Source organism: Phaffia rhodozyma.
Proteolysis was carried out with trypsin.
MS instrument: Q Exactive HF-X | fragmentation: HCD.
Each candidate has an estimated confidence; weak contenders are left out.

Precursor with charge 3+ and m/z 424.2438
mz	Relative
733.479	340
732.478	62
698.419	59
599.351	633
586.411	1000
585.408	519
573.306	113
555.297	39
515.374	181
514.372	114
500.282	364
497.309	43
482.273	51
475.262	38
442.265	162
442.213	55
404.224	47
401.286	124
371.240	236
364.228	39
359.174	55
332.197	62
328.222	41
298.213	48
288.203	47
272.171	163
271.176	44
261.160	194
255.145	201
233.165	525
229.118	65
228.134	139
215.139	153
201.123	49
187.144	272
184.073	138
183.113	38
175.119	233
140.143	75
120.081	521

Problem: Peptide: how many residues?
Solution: 11 residues.

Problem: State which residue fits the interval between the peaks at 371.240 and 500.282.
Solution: The two peaks differ by 129.042; this matches glutamate (E), residue mass 129.043.

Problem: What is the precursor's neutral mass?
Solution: The expression (m/z − 1.00728) × 3 evaluates to 1269.710 Da.

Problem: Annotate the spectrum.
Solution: y1 at 175.119; y2 at 272.171; y3 at 371.240; y4 at 500.282; y5 at 599.351; y6 at 698.419; b2 at 215.139; b3 at 328.222; b4 at 442.265; b5 at 573.306; y2-NH3 at 255.145; y4-H2O at 482.273; b5-H2O at 555.297; a2 at 187.144; int. LNM at 359.174

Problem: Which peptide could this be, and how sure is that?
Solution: TILNMVVEVPR
Match confidence: 0.99

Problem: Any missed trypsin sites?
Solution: None present.

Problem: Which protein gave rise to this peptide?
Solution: Inorganic pyrophosphatase (A0A0F7SJ82), residues 42 to 52.

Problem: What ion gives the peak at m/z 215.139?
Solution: m/z 215.139 = b2; the first 2 residues (TI), charge 1+.